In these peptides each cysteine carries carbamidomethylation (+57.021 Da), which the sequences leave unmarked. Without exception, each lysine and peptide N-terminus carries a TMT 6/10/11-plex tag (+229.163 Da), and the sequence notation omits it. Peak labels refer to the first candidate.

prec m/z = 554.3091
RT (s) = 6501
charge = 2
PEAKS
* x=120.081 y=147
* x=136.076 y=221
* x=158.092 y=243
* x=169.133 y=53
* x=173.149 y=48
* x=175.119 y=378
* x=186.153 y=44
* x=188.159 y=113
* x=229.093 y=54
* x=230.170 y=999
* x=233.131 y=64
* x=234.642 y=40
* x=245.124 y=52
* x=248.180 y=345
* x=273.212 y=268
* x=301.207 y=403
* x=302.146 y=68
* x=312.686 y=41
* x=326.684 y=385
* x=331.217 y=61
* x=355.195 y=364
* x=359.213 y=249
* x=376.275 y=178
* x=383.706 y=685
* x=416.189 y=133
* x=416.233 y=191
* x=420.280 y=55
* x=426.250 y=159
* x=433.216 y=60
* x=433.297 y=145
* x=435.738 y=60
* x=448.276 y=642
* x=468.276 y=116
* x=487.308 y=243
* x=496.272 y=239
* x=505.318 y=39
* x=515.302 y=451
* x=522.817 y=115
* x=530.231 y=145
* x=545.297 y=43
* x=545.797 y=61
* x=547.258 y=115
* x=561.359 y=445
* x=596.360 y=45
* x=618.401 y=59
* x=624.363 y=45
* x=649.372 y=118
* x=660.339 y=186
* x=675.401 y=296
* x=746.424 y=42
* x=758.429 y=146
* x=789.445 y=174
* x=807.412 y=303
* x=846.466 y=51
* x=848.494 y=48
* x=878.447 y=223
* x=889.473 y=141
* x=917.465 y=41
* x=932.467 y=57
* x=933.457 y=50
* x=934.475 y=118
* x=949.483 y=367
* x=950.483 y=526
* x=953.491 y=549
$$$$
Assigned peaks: tag ion 230.170, b2 448.276, b3 561.359, b1 301.207, y1 175.119, y7 807.412, b4 675.401, a1 273.212, y1-NH3 158.092, y6 660.339, b5 789.445, immonium F 120.081, y5-NH3 530.231, y4-NH3 416.189, y5 547.258, y3-NH3 302.146, precursor-NH3++ 545.797, y4 433.216, a2 420.280, y2-NH3 245.124, b6 846.466
Best hit: AFLNNGSR - 99%
Mods: only the fixed ones | Elemental formula: C45[13C]4H79N14[15N]O14 | Monoisotopic mass: 1106.6035 Da | Precursor mass error: +0.1 ppm | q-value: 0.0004 | Order not shown by the fragments: none

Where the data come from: Sample from Homo sapiens. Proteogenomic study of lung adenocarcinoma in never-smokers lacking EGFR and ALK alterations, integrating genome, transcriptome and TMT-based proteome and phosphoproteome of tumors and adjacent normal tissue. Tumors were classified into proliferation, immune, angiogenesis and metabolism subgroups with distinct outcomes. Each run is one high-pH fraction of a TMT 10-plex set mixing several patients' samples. The sample: material: lung tissue; clinical group: never-smoker lung adenocarcinoma without EGFR or ALK alteration; extract: tryptic peptides, high-pH reversed-phase fraction, global proteome; fraction: 14. Proteins were subjected to digestion with trypsin. Measured on Q Exactive (HCD).